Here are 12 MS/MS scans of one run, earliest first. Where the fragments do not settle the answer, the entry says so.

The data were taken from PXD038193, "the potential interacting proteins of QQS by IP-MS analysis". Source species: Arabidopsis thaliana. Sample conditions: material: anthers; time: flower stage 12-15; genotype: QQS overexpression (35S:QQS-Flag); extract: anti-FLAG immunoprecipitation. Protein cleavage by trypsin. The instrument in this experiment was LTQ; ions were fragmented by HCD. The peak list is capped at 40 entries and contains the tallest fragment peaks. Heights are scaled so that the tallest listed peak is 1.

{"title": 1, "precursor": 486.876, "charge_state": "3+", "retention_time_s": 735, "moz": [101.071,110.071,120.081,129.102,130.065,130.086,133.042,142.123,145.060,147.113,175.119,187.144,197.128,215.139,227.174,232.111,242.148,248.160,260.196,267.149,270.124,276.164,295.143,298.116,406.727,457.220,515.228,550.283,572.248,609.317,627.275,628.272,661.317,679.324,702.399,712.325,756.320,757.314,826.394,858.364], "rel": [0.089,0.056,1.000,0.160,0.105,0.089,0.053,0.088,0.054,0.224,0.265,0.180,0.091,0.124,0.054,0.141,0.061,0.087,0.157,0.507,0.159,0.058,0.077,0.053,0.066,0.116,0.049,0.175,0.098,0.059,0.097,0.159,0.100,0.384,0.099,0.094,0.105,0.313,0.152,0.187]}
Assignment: EWDDGAEHDGVTK, probability 90%
Chemical formula: C61H87N17O25; Monoisotopic mass: 1457.6059 Da; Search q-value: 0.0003; Stretches of unproven order: E1-W2, G5-V11
Labelled peaks:
ion	m/z
immonium H	110.071
y_1-H2O	129.102
y_1-NH3	130.086
y_1	147.113
y_2	248.160
b_2-H2O	298.116
y_9²⁺	457.220
y_11²⁺	572.248

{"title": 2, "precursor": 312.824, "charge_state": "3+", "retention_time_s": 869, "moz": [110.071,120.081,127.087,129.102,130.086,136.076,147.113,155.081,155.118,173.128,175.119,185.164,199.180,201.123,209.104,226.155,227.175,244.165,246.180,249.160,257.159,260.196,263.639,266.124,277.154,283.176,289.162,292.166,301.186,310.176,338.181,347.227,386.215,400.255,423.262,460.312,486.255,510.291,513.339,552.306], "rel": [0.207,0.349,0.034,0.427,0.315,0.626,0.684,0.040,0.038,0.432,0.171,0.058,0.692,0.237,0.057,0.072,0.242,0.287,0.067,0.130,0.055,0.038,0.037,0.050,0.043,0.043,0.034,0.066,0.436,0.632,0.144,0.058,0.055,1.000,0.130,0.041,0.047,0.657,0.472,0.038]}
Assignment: GAHYDFVK, probability 90%
Chemical formula: C44H61N11O12; Monoisotopic mass: 935.4501 Da; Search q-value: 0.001; Stretches of unproven order: G1-H3, Y4-F6
Labelled peaks:
ion	m/z
immonium H	110.071
immonium F	120.081
y_1-H2O	129.102
y_1-NH3	130.086
immonium Y	136.076
y_1	147.113
y_2	246.180
b_3	266.124

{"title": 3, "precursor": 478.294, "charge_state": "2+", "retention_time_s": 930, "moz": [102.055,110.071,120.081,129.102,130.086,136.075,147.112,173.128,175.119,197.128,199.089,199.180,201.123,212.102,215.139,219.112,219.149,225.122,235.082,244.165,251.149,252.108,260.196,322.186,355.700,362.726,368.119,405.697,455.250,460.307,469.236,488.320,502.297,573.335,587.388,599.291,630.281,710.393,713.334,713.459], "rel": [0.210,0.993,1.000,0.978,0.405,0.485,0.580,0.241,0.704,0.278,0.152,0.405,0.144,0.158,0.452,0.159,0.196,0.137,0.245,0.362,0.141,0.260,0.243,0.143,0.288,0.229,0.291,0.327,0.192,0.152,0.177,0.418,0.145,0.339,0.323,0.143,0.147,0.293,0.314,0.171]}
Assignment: EIEVLKPK, probability 90%
Chemical formula: C44H78N10O13; Monoisotopic mass: 954.5750 Da; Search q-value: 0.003; Stretches of unproven order: E1-I2, E3-K6
Labelled peaks:
ion	m/z
a_1	102.055
y_1-H2O	129.102
y_1-NH3	130.086
y_1	147.112
a_2	215.139
b_2-H2O	225.122
y_2	244.165
y_6	713.459

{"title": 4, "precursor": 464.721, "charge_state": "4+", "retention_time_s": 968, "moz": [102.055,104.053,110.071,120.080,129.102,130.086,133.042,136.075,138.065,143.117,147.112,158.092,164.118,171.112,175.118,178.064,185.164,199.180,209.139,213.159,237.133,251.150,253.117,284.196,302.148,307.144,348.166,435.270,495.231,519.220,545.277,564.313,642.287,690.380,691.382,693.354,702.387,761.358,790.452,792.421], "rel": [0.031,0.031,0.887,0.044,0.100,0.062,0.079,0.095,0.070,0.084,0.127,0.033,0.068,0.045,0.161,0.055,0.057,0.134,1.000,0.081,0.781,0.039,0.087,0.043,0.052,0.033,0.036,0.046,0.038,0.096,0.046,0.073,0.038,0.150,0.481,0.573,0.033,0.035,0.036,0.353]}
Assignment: IIC[Carbamidomethyl]C[Carbamidomethyl]GIC[Carbamidomethyl]HTDLHQTK, probability 60%
Labelled peaks:
ion	m/z
immonium H	110.071
y_1-H2O	129.102
y_1-NH3	130.086
immonium C(cam)	133.042
y_1	147.112
a_2	199.180

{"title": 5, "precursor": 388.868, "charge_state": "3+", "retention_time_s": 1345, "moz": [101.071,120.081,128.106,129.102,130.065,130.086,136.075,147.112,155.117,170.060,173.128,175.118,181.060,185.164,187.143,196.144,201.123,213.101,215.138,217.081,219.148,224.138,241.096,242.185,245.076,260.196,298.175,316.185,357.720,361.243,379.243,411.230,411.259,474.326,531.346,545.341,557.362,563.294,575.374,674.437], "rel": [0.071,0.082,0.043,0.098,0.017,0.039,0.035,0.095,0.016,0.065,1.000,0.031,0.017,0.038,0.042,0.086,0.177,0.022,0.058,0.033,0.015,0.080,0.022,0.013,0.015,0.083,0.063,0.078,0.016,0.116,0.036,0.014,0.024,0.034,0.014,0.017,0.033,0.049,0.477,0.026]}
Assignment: DEVFEEIKR, probability 70% / M[Oxidation]VQNISDTLK, probability 5%
Another sequence also explains some of the peaks.
Labelled peaks, taking the likeliest candidate:
ion	m/z
immonium F	120.081
y_1	175.118
a_2	217.081
b_2	245.076
y_6²⁺	411.230
y_4	545.341

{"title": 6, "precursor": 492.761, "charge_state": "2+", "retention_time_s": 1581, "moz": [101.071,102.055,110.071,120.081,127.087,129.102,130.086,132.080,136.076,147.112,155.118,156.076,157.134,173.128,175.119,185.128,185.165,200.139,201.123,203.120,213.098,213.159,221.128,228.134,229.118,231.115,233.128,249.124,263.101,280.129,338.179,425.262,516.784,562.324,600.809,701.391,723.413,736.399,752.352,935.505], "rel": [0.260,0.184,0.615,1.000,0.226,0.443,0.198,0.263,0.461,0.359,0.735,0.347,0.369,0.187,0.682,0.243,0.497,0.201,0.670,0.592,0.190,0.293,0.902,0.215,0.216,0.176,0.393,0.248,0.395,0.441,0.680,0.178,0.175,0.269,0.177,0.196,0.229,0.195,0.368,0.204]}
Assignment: TFQNFISK, probability 85%
Chemical formula: C46H69N11O13; Monoisotopic mass: 983.5076 Da; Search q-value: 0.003; Stretches of unproven order: T1-F2, Q3-S7
Labelled peaks:
ion	m/z
immonium Q	101.071
immonium F	120.081
y_1-H2O	129.102
y_1-NH3	130.086
y_1	147.112
a_2	221.128
b_2-H2O	231.115
b_2	249.124
y_6	736.399

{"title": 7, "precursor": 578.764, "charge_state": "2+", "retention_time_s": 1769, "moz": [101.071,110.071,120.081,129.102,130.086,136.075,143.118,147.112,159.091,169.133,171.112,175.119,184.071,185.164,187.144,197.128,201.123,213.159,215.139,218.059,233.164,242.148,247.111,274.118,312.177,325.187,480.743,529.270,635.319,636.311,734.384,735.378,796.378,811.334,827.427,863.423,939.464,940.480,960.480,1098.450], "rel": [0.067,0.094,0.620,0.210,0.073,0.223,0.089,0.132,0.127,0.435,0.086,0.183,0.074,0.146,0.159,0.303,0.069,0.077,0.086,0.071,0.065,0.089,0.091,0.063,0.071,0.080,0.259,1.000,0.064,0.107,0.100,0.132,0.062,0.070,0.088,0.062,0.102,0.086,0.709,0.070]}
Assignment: GC[Carbamidomethyl]GFVQFADR, probability 90%
Chemical formula: C50H73N15O15S; Monoisotopic mass: 1155.5131 Da; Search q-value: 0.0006; Stretches of unproven order: G1-C2, G3-F4, Q6-D9
Labelled peaks:
ion	m/z
immonium Q	101.071
immonium F	120.081
y_1	175.119
b_2	218.059
y_5	636.311
y_6	735.378
y_8	939.464
Looks chimeric with: VPPEVMESIR, 2+, precursor 578.81. Ions: b_2 197.128, y_5 635.319, y_6 734.384, y_7 863.423, y_8 960.480

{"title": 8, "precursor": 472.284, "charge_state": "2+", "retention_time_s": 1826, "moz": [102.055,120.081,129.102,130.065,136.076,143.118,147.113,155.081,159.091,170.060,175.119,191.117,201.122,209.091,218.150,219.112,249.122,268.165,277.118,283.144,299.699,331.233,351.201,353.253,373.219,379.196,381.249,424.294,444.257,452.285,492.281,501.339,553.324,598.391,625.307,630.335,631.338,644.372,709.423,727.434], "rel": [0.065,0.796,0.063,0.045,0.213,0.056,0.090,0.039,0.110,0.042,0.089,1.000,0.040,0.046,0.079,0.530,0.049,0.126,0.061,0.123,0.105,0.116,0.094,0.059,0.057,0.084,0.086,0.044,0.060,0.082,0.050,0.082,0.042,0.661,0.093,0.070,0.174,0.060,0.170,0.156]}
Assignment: VSIALDVAR, probability 90%
Chemical formula: C41H74N12O13; Monoisotopic mass: 942.5498 Da; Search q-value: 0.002; Stretches of unproven order: V1-I3, A4-A8
Labelled peaks:
ion	m/z
y_1	175.119
y_6	644.372

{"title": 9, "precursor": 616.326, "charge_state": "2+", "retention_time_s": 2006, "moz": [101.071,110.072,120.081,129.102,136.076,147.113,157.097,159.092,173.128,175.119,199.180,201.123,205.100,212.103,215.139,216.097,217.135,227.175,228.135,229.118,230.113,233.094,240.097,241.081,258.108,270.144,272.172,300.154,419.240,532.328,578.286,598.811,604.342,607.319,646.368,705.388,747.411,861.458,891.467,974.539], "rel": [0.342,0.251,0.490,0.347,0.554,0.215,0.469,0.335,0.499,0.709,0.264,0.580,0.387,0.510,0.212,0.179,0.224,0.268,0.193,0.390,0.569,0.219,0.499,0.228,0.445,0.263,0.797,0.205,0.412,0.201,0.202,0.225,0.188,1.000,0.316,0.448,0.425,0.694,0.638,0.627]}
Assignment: QEINTNLFPR, probability 99%
Chemical formula: C54H86N16O17; Monoisotopic mass: 1230.6357 Da; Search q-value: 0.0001; Stretches of unproven order: Q1-E2
Labelled peaks:
ion	m/z
a_1	101.071
immonium F	120.081
y_1	175.119
internal-NT	216.097
internal-IN	228.135
a_2	230.113
b_2-H2O	240.097
b_2-NH3	241.081
b_2	258.108
y_2	272.172
y_3	419.240
y_4	532.328
parent-H2O²⁺	607.319
y_5	646.368
y_6	747.411
y_7	861.458
y_8	974.539

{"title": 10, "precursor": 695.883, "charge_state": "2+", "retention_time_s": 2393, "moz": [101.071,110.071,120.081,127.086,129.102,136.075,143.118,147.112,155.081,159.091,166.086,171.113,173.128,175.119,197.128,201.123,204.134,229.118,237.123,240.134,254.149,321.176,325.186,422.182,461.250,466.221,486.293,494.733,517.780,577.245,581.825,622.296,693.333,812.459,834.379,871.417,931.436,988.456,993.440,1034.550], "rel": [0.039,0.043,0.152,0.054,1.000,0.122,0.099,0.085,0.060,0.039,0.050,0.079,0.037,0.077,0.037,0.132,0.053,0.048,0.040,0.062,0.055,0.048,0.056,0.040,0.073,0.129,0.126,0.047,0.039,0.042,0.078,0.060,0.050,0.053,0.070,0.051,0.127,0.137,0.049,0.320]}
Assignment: DLKPENFLLSSK, probability 90%
Chemical formula: C63H103N15O20; Monoisotopic mass: 1389.7504 Da; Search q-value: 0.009; Stretches of unproven order: D1-L2, P4-L9
Labelled peaks:
ion	m/z
immonium F	120.081
y_1-H2O	129.102
y_1	147.112
a_2	201.123
b_2	229.118
y_3	321.176
y_9²⁺	517.780
y_10²⁺	581.825
y_9	1034.550

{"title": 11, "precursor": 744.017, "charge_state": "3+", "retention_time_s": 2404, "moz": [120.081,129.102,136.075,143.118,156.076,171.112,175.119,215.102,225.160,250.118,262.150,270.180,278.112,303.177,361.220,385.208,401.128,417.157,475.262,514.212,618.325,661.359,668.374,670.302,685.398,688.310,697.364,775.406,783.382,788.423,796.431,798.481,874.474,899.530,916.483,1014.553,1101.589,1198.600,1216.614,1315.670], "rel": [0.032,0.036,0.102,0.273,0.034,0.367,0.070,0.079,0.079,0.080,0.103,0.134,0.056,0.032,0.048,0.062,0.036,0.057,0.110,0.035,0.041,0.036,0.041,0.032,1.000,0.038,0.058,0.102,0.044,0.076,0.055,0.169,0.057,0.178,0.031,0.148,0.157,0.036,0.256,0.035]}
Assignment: NYANDLSEYNTAVNSVTAQR, probability 90%
Chemical formula: C93H144N28O36; Monoisotopic mass: 2229.0298 Da; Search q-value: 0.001; Stretches of unproven order: N1-Y2, A3-A12, S15-V16, T17-A18
Labelled peaks:
ion	m/z
immonium Y	136.075
y_1	175.119
a_2	250.118
b_2	278.112
y_2	303.177
y_4	475.262
y_6	661.359
y_7	775.406
y_8	874.474

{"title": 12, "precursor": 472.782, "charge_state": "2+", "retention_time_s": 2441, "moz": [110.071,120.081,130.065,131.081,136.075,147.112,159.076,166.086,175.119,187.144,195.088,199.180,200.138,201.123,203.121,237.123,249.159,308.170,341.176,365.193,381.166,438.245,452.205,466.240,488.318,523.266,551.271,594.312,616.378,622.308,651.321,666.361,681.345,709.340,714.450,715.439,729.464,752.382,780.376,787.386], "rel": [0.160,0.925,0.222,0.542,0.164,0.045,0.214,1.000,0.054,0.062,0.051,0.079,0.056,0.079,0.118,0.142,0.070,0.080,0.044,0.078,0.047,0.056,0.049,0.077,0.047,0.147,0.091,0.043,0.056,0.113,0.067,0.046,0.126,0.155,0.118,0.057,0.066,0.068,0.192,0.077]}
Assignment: MVALEIIR, probability 90%
Chemical formula: C42H77N11O11S; Monoisotopic mass: 943.5525 Da; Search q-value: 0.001; Stretches of unproven order: M1-V2, A3-I7
Labelled peaks:
ion	m/z
y_1	175.119
a_2	203.121
y_6	714.450